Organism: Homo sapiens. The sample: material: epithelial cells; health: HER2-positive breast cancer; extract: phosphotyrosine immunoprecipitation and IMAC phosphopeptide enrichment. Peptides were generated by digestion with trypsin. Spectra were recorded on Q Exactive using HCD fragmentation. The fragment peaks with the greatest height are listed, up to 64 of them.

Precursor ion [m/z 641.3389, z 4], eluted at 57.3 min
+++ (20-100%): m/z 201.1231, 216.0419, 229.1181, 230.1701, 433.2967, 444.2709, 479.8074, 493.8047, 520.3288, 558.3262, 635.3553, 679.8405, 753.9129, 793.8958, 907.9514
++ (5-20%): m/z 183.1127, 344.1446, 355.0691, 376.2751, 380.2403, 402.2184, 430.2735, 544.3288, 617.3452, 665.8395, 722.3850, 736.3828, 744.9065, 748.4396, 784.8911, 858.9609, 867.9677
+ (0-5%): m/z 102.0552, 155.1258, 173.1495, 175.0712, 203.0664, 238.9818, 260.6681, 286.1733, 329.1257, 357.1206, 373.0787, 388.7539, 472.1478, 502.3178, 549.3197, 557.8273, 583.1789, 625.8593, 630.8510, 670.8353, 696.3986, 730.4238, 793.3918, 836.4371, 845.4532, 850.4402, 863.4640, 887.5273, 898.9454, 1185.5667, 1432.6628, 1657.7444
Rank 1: (tmt)-GDK(tmt)QVEY(ph)LDLDLDSGK(tmt)
Estimated probability: 0.99
Alternative assignments: none
Mods: a TMT 6/10/11-plex tag on the N-terminus, a TMT 6/10/11-plex tag on K3, phosphorylation on Y7 and a TMT 6/10/11-plex tag on K16
Theoretical neutral mass: 2561.3235 Da
Precursor mass error: +1.2 ppm
Bonds covered: 14 of 15
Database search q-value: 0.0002
Protein: GRB2-associated-binding protein 1 (GAB1, Q13480)
Protein positions: 621-636
Neutral mass: 2561.326 Da
Order not shown by the fragments: G1-D2
Fragment assignments: {"Imm-E": 102.06, "DS-CO internal": 175.07, "VE-CO internal": 201.12, "DS internal": 203.07, "Imm-Y(ph)": 216.04, "VE internal": 229.12, "intact tag": 230.17, "y3++": 260.67, "Y(ph)L-CO internal": 329.13, "DLD internal": 344.14, "EY(ph)-H2O internal": 355.07, "Y(ph)L internal": 357.12, "EY(ph) internal": 373.08, "y1": 376.28, "b3++": 380.24, "b2": 402.22, "y2": 433.30, "b4++": 444.27, "VEY(ph) internal": 472.15, "b5++": 493.80, "y3-H2O": 502.32, "y3": 520.33, "b6-H2O++": 549.32, "b6++": 558.33, "y4-H2O": 617.35, "y4": 635.36, "b7-H2O++": 670.84, "b7++": 679.84, "y5-H2O": 730.42, "b8++": 736.38, "y5": 748.44, "b9-H2O++": 784.89, "b9++": 793.90, "y6-H2O": 845.45, "b10++": 850.44, "y6": 863.46, "b4": 887.53, "b11-H2O++": 898.95, "b11++": 907.95}